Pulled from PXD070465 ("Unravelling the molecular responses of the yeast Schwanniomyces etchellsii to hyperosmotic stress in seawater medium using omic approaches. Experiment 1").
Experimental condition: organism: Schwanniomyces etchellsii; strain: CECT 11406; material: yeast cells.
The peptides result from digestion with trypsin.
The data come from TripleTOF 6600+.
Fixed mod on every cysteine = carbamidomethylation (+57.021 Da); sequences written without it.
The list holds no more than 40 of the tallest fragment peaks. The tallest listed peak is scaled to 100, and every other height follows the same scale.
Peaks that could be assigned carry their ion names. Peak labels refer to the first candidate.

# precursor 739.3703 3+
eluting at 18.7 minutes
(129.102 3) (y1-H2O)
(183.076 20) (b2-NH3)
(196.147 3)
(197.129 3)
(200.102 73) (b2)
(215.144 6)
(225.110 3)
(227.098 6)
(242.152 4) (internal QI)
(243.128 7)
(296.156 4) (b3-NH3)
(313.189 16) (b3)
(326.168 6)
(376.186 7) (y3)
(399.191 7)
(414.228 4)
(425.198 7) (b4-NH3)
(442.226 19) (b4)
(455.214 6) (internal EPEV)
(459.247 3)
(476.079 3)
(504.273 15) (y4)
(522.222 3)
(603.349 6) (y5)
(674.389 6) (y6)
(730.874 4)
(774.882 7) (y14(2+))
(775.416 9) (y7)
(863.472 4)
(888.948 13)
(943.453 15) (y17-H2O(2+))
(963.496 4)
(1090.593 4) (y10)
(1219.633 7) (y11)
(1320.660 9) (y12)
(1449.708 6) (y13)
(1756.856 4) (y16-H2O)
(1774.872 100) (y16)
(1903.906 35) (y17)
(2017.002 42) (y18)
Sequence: AQIEPEVETEEVSTAVKNDK
Reliability: 0.99
Next best: none in contention
Elemental formula: C93H154N24O38
Theoretical neutral mass: 2215.0856 Da
Intensity explained: 84%
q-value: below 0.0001
Observed mass: 2215.089 Da
Order not fixed by the main ion series: A1-Q2, P5-E6, E11-S13, N18-K20